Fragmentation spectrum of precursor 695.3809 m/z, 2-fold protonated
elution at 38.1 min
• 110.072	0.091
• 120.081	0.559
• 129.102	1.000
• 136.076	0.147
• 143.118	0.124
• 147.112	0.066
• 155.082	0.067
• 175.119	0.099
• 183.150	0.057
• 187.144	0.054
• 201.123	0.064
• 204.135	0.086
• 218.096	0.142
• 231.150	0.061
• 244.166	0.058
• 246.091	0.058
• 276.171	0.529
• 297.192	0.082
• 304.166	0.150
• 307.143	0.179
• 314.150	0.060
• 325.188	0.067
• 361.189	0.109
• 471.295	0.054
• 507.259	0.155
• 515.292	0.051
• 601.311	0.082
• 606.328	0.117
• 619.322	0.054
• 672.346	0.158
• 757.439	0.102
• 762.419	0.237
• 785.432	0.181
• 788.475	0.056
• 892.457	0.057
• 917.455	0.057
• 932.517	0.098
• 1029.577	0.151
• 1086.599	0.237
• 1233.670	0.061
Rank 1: (+57.02)-VFGPGIGVVSIC(+57.02)K (prob. 85%)
Formula: C63H104N16O17S; Precursor error: -1.0 ppm; Matched intensity: 67%; From protein: Bile acid-CoA:amino acid N-acyltransferase (BAAT, F7CVD9); Protein positions: 272-284; Precursor neutral mass: 1388.747 Da; Stretches of unproven order: G5-I6, G7-V8, S10-I11
Explained peaks: 120.081: F immonium, 129.102: a_1, 147.112: y_1, 155.082: internal GP, 201.123: internal SI, 276.171: a_2, 304.166: b_2, 307.143: y_2, 325.188: internal GPGI, 361.189: b_3, 507.259: y_4, 515.292: y_10 2+, 606.328: y_5, 762.419: y_7, 932.517: y_9, 1029.577: y_10, 1086.599: y_11, 1233.670: y_12

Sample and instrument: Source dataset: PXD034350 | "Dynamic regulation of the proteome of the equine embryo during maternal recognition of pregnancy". This one is from Equus caballus. Sample conditions: material: embryo (conceptus). Enzymatic digestion was performed using trypsin. Fragment spectra were generated by HCD and measured on Q Exactive HF.